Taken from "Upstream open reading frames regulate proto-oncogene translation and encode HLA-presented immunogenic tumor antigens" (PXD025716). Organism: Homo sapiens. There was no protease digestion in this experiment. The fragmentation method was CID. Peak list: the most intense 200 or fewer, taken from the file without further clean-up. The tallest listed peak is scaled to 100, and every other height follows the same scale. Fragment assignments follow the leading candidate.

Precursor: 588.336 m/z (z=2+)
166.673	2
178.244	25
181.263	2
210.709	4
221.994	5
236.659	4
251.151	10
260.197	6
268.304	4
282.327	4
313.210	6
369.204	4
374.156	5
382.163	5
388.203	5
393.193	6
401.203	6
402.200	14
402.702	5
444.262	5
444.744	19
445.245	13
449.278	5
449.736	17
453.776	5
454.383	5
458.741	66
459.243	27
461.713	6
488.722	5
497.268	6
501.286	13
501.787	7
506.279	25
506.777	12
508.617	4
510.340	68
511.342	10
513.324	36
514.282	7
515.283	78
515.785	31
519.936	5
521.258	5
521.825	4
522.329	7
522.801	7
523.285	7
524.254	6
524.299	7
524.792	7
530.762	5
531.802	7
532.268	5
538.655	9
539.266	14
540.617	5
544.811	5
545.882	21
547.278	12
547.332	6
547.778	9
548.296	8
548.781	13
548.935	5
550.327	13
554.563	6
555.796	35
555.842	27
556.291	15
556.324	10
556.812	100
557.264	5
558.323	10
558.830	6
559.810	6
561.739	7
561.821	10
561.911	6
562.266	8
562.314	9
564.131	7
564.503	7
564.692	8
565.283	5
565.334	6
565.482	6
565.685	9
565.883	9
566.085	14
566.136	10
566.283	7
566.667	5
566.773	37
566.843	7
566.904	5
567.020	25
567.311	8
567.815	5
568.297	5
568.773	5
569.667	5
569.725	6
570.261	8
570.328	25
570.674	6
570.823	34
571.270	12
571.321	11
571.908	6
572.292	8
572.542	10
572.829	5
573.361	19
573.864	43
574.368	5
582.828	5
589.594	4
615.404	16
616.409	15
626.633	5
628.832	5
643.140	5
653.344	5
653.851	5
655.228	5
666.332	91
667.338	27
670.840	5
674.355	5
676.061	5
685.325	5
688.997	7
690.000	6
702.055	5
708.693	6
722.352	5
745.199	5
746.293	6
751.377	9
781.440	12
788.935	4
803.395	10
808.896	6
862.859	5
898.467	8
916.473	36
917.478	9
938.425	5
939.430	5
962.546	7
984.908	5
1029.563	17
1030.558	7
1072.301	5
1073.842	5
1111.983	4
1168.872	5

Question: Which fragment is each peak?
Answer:
y2: 260.197
b7-H2O²⁺: 393.193
b7²⁺: 402.200
b7²⁺+i: 402.702
b8-H2O²⁺: 449.736
b8²⁺: 458.741
b8²⁺+i: 459.243
b9-H2O²⁺: 506.279
b9-H2O²⁺+i: 506.777
y4: 510.340
y4+i: 511.342
b9²⁺: 515.283
b9²⁺+i: 515.785
b6: 666.332
b6+i: 667.338
b7: 803.395
b8-H2O: 898.467
b8: 916.473
b8+i: 917.478
y8: 962.546
b9: 1029.563
b9+i: 1030.558

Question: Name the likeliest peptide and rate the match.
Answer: GRHSLDHLLK
Conf.: good, 95%

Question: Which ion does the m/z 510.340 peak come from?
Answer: The m/z 510.340 peak is y4, meaning the last 4 residues (HLLK), charge 1+.

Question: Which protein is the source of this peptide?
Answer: Exosome complex component 10 (EXOSC10, Q01780), residues 399 to 408.